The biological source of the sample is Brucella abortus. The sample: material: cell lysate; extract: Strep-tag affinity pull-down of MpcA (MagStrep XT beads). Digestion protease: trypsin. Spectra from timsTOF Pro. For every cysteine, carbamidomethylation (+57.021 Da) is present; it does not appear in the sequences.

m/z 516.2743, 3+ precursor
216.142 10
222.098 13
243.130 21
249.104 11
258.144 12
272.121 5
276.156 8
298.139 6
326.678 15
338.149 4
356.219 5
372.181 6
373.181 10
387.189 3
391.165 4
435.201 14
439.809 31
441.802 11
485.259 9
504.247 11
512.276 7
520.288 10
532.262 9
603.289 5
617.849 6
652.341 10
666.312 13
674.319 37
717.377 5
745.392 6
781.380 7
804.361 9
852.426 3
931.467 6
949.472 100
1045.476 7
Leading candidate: IEIEIPAEHPAAEK
Estimated confidence: 99%
Mods: none
Molecular formula: C69H111N17O23
Precursor error: -1.8 ppm
Backbone bonds with an ion: 10 of 13
Protein match: Hypothetical sulfate ABC transporter, ATP-binding protein (BruAb1_0107, Q57FR1)
Protein positions: 317-330
Stretches of unproven order: P10-A12, E13-K14
Peak labels:
243.130	b2
258.144	y5²⁺
276.156	y2
298.139	internal PAE
326.678	y6²⁺
338.149	internal AEH
356.219	b3
435.201	internal PAEH
485.259	b4
603.289	internal PAEHPA
652.341	y6
717.377	y13²⁺
781.380	y7
852.426	y8
931.467	y9-H2O
949.472	y9